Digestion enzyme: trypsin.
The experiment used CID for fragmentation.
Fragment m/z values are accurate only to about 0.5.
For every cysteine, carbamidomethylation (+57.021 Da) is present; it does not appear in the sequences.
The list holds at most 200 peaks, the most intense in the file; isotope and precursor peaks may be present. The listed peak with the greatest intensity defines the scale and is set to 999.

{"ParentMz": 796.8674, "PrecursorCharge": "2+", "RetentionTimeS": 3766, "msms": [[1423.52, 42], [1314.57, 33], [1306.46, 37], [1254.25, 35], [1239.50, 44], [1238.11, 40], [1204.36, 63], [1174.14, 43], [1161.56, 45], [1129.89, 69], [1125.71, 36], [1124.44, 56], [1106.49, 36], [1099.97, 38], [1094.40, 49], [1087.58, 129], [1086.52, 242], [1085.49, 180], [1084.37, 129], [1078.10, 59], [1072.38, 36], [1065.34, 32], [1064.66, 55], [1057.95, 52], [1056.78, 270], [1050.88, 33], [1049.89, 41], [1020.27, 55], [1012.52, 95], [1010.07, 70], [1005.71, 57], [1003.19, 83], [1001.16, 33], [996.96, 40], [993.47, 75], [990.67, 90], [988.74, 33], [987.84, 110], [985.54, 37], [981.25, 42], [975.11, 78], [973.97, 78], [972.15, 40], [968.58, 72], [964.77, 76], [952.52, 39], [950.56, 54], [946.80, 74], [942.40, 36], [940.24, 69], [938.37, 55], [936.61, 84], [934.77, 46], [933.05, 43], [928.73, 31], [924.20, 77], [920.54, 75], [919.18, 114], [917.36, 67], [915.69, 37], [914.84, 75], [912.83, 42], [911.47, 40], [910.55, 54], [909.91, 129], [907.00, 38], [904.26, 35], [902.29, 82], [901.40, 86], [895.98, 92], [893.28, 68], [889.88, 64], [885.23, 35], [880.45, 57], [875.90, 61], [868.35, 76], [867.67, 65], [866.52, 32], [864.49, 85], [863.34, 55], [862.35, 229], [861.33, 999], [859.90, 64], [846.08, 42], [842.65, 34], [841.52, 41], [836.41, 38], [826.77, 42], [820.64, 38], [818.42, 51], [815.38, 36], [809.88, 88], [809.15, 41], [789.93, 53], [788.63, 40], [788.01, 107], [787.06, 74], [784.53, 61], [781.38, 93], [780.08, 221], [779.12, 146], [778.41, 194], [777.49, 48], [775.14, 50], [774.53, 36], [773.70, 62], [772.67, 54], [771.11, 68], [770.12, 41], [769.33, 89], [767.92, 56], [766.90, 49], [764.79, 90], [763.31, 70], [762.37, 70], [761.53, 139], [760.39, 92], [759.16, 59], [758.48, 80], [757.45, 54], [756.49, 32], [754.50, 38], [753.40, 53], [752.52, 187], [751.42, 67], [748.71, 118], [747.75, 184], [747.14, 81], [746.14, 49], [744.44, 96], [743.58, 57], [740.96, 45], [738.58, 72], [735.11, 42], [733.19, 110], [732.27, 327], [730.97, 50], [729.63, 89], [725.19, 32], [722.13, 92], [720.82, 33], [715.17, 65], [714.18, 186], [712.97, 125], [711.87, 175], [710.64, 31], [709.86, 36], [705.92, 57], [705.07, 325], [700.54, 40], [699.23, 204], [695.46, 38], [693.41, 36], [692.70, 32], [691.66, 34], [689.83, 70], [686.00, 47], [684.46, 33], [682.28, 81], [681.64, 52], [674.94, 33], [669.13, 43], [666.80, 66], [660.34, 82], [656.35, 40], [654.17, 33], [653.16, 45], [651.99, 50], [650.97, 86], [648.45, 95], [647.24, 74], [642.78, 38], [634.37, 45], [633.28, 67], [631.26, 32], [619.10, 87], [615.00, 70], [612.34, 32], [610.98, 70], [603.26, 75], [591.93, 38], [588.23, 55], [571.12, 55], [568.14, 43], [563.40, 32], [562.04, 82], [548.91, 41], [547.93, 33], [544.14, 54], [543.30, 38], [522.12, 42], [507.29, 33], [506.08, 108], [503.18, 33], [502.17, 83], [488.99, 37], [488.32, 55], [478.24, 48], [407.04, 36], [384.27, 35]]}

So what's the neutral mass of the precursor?
Neutral mass: 1591.720 Da; formula: (m/z − 1.00728) × 2.

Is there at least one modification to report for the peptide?
No modifications to list.

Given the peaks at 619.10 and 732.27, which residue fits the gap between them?
With a residue mass of 113.08, leucine or isoleucine (L/I) matches the gap of 113.17.

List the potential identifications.
AVSMDDIPIEDTRM [98%]

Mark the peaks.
{"861.33": "y7", "711.87": "y12^2", "761.53": "y13^2", "619.10": "b6", "732.27": "b7", "942.40": "b9", "788.01": "prec-H2O^2", "733.19": "b7 isotope", "862.35": "y7 isotope"}

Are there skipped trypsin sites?
Missed sites: 1, after R13.

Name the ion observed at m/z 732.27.
The m/z 732.27 peak is b7, meaning the first 7 residues (AVSMDDI), charge 1+.

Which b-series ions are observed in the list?
b6, b7 and b9.